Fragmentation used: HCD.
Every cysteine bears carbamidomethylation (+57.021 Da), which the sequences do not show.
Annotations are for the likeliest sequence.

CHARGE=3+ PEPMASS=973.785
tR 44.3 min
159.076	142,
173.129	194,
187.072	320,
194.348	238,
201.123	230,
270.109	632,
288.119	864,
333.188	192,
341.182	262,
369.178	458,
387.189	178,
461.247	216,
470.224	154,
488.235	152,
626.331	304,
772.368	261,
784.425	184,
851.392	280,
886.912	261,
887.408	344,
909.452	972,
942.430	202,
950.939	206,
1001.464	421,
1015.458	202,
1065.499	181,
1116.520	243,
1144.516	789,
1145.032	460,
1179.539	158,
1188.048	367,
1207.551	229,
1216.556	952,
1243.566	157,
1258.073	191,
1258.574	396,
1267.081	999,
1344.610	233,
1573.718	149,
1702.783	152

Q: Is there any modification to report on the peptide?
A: No modification to report.

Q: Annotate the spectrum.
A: 333.188: y3, 461.247: y4, 772.368: y7, 1015.458: y9, 1243.566: y11, 1344.610: y12, 1573.718: y14, 851.392: y16++, 886.912: y17++, 950.939: y18++, 1001.464: y19++, 1065.499: y20++, 1188.048: y23++, 1216.556: y24++, 1267.081: y25++, 187.072: b2, 288.119: b3, 387.189: b4, 488.235: b5, 942.430: y18-NH3++, 1179.539: y23-NH3++, 1207.551: y24-H2O++, 1258.073: y25-H2O++, 270.109: b3-H2O, 369.178: b4-H2O, 470.224: b5-H2O, 159.076: a2, 173.129: internal-TV-CO, 201.123: internal-TV, 887.408: y17++ 13C, 1258.574: y25-H2O++ 13C

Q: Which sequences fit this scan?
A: GETVTGSGTQTQAGATQTVEQDSSHQTGR (prob. 0.99)

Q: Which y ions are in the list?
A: y3, y4, y7, y9, y11, y12, y14, y16, y17, y18, y19, y20, y23, y24 and y25.

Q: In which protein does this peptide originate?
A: Cornulin (CRNN, Q9UBG3), residues 224 to 252.

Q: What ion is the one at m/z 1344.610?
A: m/z 1344.610 is due to y12, that is, the last 12 residues (TVEQDSSHQTGR), charge 1+.

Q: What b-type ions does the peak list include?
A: b2, b3, b4 and b5.